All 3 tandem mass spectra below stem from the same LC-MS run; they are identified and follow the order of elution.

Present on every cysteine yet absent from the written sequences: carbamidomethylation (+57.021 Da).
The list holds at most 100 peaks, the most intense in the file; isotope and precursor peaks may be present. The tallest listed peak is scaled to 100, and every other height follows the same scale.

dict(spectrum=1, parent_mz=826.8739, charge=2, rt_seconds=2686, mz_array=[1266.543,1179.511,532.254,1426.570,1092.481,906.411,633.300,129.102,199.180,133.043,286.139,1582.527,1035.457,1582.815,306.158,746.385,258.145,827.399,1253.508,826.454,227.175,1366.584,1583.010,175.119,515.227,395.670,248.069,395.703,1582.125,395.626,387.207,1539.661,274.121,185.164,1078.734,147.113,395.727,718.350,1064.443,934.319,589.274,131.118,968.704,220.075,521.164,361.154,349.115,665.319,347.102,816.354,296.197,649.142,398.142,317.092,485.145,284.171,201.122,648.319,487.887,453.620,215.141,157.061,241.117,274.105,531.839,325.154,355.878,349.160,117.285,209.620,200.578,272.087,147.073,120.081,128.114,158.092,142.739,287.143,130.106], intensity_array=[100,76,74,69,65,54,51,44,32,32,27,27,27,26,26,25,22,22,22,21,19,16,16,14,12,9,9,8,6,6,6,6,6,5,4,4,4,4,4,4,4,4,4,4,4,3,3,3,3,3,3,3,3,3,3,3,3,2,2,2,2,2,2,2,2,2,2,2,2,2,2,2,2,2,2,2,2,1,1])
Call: ILCSSGECITPEMR, almost certain, 99%
Modified residues: only the fixed ones; Backbone bonds with an ion: 12 of 13; Observed mass: 1651.733 Da
Peak annotations:
133.043  imm C(cam)
158.092  y1-NH3
175.119  y1
199.180  a2
215.141  int(IT)
220.075  int(CS-CO)
227.175  b2
248.069  int(CS)
274.105  int(SGE)
274.121  int(LC)
306.158  y2
347.102  int(GEC)
361.154  int(LCS)
387.207  b3
515.227  y4-NH3
532.254  y4
633.300  y5
746.385  y6
906.411  y7
1035.457  y8
1092.481  y9
1179.511  y10
1266.543  y11
1426.570  y12
1539.661  y13

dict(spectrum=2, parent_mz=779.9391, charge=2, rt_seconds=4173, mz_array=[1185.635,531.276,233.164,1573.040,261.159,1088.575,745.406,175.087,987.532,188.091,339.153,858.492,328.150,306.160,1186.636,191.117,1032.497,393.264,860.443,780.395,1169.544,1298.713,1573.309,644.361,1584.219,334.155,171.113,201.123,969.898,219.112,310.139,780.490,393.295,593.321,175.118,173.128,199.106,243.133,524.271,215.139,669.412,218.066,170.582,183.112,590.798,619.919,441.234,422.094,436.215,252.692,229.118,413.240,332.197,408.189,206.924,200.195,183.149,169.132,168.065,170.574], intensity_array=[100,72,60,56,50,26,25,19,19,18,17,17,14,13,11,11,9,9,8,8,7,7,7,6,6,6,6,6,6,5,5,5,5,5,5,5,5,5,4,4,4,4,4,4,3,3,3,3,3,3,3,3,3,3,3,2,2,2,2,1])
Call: FIIPTEITLPTGEK, almost certain, 99%
Modified residues: none; Backbone bonds with an ion: 8 of 13; Observed mass: 1557.864 Da
Peak annotations:
171.113  int(PT-CO)
199.106  int(PT)
215.139  int(IT)
233.164  a2
243.133  int(EI)
261.159  b2
310.139  int(PTE-H2O)
328.150  int(PTE)
413.240  int(TLPT)
441.234  int(IPTE)
531.276  y5
593.321  y11^2
644.361  y6
745.406  y7
858.492  y8
987.532  y9
1088.575  y10
1185.635  y11
1186.636  y11 13C
1298.713  y12

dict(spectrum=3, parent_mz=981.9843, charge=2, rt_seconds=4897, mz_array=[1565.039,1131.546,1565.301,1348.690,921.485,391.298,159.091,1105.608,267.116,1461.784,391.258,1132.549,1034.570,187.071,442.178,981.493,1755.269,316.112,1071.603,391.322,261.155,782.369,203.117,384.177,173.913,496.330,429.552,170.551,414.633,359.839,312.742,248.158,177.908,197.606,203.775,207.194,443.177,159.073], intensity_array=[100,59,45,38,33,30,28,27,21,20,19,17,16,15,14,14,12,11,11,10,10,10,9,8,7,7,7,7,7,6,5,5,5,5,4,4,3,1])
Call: DAEWLNEALSASTVDLTK, highly likely, 90%
Modified residues: none; Backbone bonds with an ion: 8 of 17; Observed mass: 1961.954 Da
Peak annotations:
159.091  imm W
187.071  b2
248.158  y2
316.112  b3
921.485  y9
1034.570  y10
1105.608  y11
1348.690  y13
1461.784  y14

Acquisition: Derived from Schistosoma mansoni. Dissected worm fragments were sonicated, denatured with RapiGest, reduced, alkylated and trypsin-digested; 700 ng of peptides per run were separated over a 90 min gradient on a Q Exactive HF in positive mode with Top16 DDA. Experimental condition: material: esophageal fragment of adult worm; time: adult, 45 days after mouse infection. Proteins were proteolysed with trypsin. Instrument = Q Exactive HF.